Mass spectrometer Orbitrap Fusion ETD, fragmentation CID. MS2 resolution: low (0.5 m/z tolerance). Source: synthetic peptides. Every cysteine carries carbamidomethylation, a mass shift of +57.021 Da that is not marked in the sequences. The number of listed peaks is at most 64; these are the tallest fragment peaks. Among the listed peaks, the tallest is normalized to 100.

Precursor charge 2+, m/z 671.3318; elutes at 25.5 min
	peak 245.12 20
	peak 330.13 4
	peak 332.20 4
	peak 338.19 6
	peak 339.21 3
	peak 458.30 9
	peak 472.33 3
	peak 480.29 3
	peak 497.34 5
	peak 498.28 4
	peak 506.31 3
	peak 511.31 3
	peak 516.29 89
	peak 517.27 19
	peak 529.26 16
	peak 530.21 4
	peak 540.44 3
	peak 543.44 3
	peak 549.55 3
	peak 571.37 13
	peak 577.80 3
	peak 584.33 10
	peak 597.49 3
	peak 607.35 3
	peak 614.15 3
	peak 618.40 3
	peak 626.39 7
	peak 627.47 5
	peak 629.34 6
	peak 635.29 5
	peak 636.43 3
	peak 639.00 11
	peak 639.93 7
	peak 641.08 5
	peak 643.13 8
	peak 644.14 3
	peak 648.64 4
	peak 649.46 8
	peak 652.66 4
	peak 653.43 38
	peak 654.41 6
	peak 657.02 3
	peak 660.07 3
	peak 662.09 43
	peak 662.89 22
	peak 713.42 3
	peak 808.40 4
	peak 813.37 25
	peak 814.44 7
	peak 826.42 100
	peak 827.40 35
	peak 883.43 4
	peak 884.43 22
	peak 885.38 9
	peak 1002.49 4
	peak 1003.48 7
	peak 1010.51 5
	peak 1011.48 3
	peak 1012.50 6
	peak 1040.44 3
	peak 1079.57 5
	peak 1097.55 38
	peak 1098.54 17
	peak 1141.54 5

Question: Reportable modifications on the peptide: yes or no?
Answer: None.

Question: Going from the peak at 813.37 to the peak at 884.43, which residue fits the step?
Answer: Gap of 71.06 observed, consistent with residue mass 71.04 for alanine (A).

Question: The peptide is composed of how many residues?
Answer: 13 residues.

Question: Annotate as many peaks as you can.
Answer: 245.12 y(2) +PE | 332.20 y(3) +S | 516.29 y(5) +PS | 629.34 y(6) +L | 813.37 y(8) +PS | 884.43 y(9) +A | 1012.50 y(10) +K | 1141.54 y(11) +E | 571.37 y(11)(2+) | 330.13 b(3) +AEE | 458.30 b(4) +K | 529.26 b(5) +A | 626.39 b(6) +P | 713.42 b(7) +S | 826.42 b(8) +L | 1010.51 b(10) +PS | 1097.55 b(11) +S | 511.31 b(5)-18 | 808.40 b(8)-18 | 1079.57 b(11)-18 | 662.09 precursor-18(2+) | 517.27 y(5) 13C | 530.21 b(5) 13C | 814.44 y(8) 13C | 827.40 b(8) 13C | 885.38 y(9) 13C | 1011.48 b(10) 13C | 1098.54 b(11) 13C

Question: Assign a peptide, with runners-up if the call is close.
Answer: AEEKAPSLPSSPE
Chance of being right: 0.99